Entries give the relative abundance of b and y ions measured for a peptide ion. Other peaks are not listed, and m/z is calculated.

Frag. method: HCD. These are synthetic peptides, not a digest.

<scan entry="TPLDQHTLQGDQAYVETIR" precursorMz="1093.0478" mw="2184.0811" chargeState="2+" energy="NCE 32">
<moz>175.12 199.11 288.20 312.19 389.25 427.22 518.29 555.28 617.36 692.34 703.34 780.43 793.38 815.91 851.46 879.94 906.47 937.46 979.52 994.00 1034.53 1042.52 1094.55 1151.57 1206.57 1279.63 1334.63 1392.71 1405.67 1493.76 1568.73 1630.82 1667.80 1758.88 1873.90</moz>
<i>38 12 8 9 28 28 29 24 27 33 4 26 32 33 17 9 17 18 68 5 23 15 13 100 12 75 5 72 8 86 5 37 6 7 7</i>
<label>"y1" "b2" "y2" "b3" "y3" "b4" "y4" "b5" "y5" "b6" "b13²⁺" "y6" "b7" "y14²⁺" "y7" "y15²⁺" "b8" "y16²⁺" "y8" "y17²⁺" "b9" "y18²⁺" "y9" "y10" "b11" "y11" "b12" "y12" "b13" "y13" "b14" "y14" "b15" "y15" "y16"</label>
</scan>

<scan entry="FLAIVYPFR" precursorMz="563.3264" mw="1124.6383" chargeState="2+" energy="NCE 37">
<moz>175.12 261.16 332.20 419.24 582.30 681.37 794.46 865.49 978.58</moz>
<i>14 61 27 20 36 65 37 100 6</i>
<label>"y1" "b2" "b3" "y3" "y4" "y5" "y6" "y7" "y8"</label>
</scan>

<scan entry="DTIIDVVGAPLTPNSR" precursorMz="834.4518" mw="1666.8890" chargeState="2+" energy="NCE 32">
<moz>175.12 217.08 262.15 330.17 443.25 473.25 558.28 574.29 657.35 687.38 756.41 784.43 813.44 855.47 884.47 912.49 1011.56 1110.63 1225.65 1338.74</moz>
<i>3 8 1 25 10 25 18 7 12 2 1 99 2 22 2 100 58 13 24 7</i>
<label>"y1" "b2" "y2" "b3" "b4" "y4" "b5" "y5" "b6" "y6" "b7" "y7" "b8" "y8" "b9" "y9" "y10" "y11" "y12" "y13"</label>
</scan>

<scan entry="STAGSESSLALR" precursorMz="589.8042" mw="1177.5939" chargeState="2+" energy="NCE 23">
<moz>175.12 189.09 260.12 288.20 317.15 359.24 404.18 431.74 460.25 472.32 495.76 533.22 546.29 559.36 620.25 646.39 707.28 775.43 820.37 862.46 891.41 919.48 990.52 1004.49</moz>
<i>11 44 8 11 18 18 13 4 3 10 76 12 17 22 4 76 2 51 3 45 4 100 93 3</i>
<label>"y1" "b2" "b3" "y2" "b4" "y3" "b5" "y8²⁺" "y9²⁺" "y4" "y10²⁺" "b6" "y11²⁺" "y5" "b7" "y6" "b8" "y7" "b9" "y8" "b10" "y9" "y10" "b11"</label>
</scan>

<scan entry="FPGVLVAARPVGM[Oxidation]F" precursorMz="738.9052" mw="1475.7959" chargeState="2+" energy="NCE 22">
<moz>166.09 245.13 302.15 313.12 370.14 401.22 514.30 538.80 554.34 566.26 582.85 613.37 616.84 656.37 665.37 684.41 722.37 755.45 793.40 864.44 911.55 963.51 1076.59 1107.67 1164.69 1175.66 1232.68 1329.73</moz>
<i>4 14 23 5 13 81 65 3 4 62 3 66 3 51 74 33 32 22 52 100 52 85 95 13 3 5 22 2</i>
<label>"y1" "b2" "b3" "y2" "y3" "b4" "b5" "y10²⁺" "b11²⁺" "y5" "b12²⁺" "b6" "y12²⁺" "b13²⁺" "y13²⁺" "b7" "y6" "b8" "y7" "y8" "b9" "y9" "y10" "b11" "b12" "y11" "y12" "y13"</label>
</scan>

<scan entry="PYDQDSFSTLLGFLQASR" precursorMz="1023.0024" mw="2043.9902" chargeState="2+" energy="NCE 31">
<moz>175.12 261.12 262.15 333.19 376.15 461.25 504.21 574.33 619.24 706.27 721.40 778.42 853.34 891.50 1004.59 1105.64 1154.50 1192.67 1339.74 1426.77 1541.80 1669.85</moz>
<i>12 25 13 18 47 22 24 27 46 11 17 100 5 66 33 34 3 66 26 36 23 6</i>
<label>"y1" "b2" "y2" "y3" "b3" "y4" "b4" "y5" "b5" "b6" "y6" "y7" "b7" "y8" "y9" "y10" "b10" "y11" "y12" "y13" "y14" "y15"</label>
</scan>

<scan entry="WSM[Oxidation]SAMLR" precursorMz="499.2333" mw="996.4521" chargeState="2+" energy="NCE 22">
<moz>175.12 274.12 288.20 362.68 406.19 419.24 421.15 508.19 577.31 579.22 724.35 811.38</moz>
<i>23 39 18 13 5 31 9 4 66 4 97 100</i>
<label>"y1" "b2" "y2" "y6²⁺" "y7²⁺" "y3" "b3" "b4" "y5" "b5" "y6" "y7"</label>
</scan>

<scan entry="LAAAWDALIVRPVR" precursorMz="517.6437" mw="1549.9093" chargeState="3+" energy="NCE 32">
<moz>175.12 185.13 256.17 327.20 371.24 426.79 462.31 519.82 612.86 648.38 683.90 719.42</moz>
<i>5 28 11 1 3 1 28 19 47 40 100 42</i>
<label>"y1" "b2" "b3" "b4" "y3" "y7²⁺" "y8²⁺" "y9²⁺" "y10²⁺" "y11²⁺" "y12²⁺" "y13²⁺"</label>
</scan>

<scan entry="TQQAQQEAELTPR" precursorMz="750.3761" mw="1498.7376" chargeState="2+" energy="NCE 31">
<moz>175.12 230.11 272.17 358.17 373.22 429.21 486.30 557.27 615.35 635.82 685.33 686.38 814.37 815.43 885.41 943.48 1014.45 1071.54 1142.58 1270.64</moz>
<i>7 88 62 42 48 27 30 7 27 3 7 56 3 55 1 80 2 73 100 73</i>
<label>"y1" "b2" "y2" "b3" "y3" "b4" "y4" "b5" "y5" "y11²⁺" "b6" "y6" "b7" "y7" "b8" "y8" "b9" "y9" "y10" "y11"</label>
</scan>

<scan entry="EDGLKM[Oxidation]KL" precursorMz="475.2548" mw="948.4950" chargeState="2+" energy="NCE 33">
<moz>132.10 245.08 260.20 268.17 302.10 324.71 353.22 407.23 409.71 410.73 415.18 535.33 543.28 648.41 690.31 705.43 818.41 820.46</moz>
<i>49 28 37 5 31 8 100 51 77 55 9 74 6 6 15 43 29 18</i>
<label>"y1" "b2" "y2" "y4²⁺" "b3" "y5²⁺" "y6²⁺" "y3" "b7²⁺" "y7²⁺" "b4" "y4" "b5" "y5" "b6" "y6" "b7" "y7"</label>
</scan>

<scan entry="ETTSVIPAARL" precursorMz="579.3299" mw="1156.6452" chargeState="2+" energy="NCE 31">
<moz>132.10 231.10 288.20 332.15 359.24 419.18 430.28 513.78 514.81 518.25 527.33 640.41 739.48 826.51 927.56</moz>
<i>4 35 2 9 3 2 3 2 6 3 100 47 20 30 52</i>
<label>"y1" "b2" "y2" "b3" "y3" "b4" "y4" "b10²⁺" "y10²⁺" "b5" "y5" "y6" "y7" "y8" "y9"</label>
</scan>